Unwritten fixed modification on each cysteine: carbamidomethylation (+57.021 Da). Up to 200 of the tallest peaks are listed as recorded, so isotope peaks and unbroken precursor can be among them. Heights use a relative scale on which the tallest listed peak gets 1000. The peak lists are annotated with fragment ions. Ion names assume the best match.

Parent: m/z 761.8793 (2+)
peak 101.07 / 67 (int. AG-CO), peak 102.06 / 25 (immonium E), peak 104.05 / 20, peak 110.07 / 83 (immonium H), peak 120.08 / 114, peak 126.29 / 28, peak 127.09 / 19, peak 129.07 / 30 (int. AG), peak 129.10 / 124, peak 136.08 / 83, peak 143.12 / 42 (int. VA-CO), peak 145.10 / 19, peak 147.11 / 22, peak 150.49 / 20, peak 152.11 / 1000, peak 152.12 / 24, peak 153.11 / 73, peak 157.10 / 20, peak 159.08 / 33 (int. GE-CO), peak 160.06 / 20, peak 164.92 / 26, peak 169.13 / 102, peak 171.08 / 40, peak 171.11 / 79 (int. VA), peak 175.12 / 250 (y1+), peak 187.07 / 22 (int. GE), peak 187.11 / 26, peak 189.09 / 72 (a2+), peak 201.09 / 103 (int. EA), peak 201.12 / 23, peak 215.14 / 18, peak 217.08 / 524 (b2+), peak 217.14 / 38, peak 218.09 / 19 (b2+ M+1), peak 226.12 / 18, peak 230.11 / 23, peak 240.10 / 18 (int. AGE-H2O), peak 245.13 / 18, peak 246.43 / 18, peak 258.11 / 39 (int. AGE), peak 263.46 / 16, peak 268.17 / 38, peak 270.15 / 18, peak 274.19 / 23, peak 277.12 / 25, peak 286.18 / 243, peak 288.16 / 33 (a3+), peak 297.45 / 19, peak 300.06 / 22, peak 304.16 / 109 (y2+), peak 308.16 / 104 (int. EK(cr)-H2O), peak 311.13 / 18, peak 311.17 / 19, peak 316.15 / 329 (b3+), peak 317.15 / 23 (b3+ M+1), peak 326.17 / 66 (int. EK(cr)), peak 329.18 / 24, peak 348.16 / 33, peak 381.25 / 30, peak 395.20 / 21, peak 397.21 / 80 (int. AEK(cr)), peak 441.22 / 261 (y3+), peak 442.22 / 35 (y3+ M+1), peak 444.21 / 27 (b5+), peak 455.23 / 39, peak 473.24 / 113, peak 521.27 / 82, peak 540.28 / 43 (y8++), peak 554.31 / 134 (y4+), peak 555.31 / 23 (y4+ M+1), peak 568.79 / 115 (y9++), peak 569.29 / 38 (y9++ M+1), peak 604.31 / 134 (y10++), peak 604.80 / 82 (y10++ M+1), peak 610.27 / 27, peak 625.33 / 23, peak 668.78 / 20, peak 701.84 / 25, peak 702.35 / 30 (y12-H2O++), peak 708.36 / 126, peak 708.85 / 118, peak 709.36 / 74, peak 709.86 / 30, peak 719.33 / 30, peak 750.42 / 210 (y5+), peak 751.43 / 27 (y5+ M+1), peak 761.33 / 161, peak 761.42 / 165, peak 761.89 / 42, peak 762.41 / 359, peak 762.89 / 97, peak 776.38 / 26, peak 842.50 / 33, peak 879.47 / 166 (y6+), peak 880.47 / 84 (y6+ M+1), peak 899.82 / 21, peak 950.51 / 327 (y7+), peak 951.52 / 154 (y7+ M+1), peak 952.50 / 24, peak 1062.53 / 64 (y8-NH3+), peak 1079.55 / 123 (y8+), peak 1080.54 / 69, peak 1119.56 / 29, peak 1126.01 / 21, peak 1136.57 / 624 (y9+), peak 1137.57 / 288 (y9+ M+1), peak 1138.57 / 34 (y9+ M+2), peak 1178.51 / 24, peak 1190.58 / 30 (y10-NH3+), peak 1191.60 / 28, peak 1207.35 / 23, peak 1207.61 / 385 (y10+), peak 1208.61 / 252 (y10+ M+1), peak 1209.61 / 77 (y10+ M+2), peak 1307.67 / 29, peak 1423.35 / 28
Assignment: TDVAGEAEK(cr)LHER, probability 99%
PTMs: crotonylation on K9 | Molecular formula: C64H103N19O24 | Explained intensity: 58% | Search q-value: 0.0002 | Organism: Escherichia coli | Order not fixed by the main ion series: T1-D2

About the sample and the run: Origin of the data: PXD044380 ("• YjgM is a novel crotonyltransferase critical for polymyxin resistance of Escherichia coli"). The sample originates from Escherichia coli. The study asks whether lysine crotonylation occurs in Escherichia coli and how the crotonyltransferase YjgM affects polymyxin resistance through crotonylation of PmrA. Crotonylated peptides were enriched from whole-cell protein digests and analysed by LC-MS/MS. Only one wild-type run is deposited here. Cleavage enzyme: trypsin. The instrument was Q Exactive, and the fragmentation method was HCD.